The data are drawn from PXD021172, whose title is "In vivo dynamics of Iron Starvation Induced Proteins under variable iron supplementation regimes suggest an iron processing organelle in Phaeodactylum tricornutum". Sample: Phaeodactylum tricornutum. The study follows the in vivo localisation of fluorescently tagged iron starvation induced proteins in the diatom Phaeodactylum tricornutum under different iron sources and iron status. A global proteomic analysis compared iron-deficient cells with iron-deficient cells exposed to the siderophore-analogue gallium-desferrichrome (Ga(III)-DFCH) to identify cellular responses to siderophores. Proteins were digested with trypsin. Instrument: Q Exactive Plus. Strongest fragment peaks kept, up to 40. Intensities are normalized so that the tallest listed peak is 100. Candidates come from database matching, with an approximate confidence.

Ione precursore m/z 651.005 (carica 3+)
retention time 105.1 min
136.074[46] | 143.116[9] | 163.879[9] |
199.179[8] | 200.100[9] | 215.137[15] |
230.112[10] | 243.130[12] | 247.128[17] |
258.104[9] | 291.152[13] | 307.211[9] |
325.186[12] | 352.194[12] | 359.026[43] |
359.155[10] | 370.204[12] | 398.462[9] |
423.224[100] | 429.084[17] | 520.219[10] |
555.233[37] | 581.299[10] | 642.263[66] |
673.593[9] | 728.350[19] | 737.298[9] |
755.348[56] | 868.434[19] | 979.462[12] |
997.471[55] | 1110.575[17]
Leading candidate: QAAVTQELLEIISGASALD + a sodium ion in place of a proton (+21.982 Da) (site open) (90%)
Ions assigned: 555.233 = y6 | 642.263 = y7 | 755.348 = y8 | 868.434 = y9 | 997.471 = y10 | 200.100 = b2 | 370.204 = b4 | 728.350 = b7 | 979.462 = y10-H2O | 352.194 = b4-H2O | 581.299 = b6-H2O | 215.137 = internal EL-CO | 230.112 = internal TQ | 243.130 = internal EL | 258.104 = internal QE | 359.155 = internal TQE